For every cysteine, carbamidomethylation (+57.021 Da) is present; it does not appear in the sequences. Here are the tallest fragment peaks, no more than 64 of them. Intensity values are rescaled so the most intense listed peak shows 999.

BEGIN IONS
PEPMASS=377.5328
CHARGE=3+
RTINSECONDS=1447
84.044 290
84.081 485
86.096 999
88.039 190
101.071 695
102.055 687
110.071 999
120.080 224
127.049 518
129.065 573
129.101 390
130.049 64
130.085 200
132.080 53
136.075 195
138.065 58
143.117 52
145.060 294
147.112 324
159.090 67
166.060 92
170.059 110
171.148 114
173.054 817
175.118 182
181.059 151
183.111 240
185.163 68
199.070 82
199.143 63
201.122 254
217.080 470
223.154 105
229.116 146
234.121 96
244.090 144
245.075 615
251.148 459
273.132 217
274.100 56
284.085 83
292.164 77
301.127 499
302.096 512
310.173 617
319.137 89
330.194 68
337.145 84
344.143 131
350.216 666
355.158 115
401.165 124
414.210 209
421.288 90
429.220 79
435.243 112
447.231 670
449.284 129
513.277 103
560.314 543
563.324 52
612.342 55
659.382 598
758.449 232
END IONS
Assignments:
| m/z | ion |
|---|---|
| 84.044 | immonium E-H2O |
| 84.081 | immonium K-NH3 |
| 86.096 | immonium L/I |
| 88.039 | immonium D |
| 101.071 | a2+ |
| 102.055 | immonium E |
| 110.071 | immonium H |
| 129.065 | b2+ |
| 129.101 | y1-H2O+ |
| 130.085 | y1-NH3+ |
| 136.075 | immonium Y |
| 147.112 | y1+ |
| 244.090 | b3+ |
| 284.085 | internal GDE-H2O |
| 292.164 | y2-H2O+ |
| 302.096 | internal GDE |
| 310.173 | y2+ |
| 330.194 | y5++ |
| 344.143 | internal DEV |
| 350.216 | internal VLH |
| 401.165 | internal GDEV |
| 414.210 | internal LHY |
| 429.220 | y3-H2O+ |
| 435.243 | y7-H2O++ |
| 447.231 | y3+ |
| 449.284 | internal VVLH |
| 513.277 | internal VLHY |
| 560.314 | y4+ |
| 659.382 | y5+ |
| 758.449 | y6+ |
Putative peptide: AGDEVVLHYK
Chance of being right: 99%
Mods: none; Molecular formula: C51H79N13O16; Calculated mass: 1129.5768 Da; Error: -0.2 ppm; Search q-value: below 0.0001; Source protein: Uncharacterized protein (PTTT1_LOCUS14880, A0A8J9S2L5); Residues: 160-169; Protein's organism: Phaeodactylum tricornutum

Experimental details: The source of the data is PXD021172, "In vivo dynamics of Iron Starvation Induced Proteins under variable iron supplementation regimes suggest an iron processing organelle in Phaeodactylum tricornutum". Sample origin: Phaeodactylum tricornutum. Conditions of this sample: material: cells. The proteins were cleaved with trypsin. Mass spectrometer: Q Exactive Plus.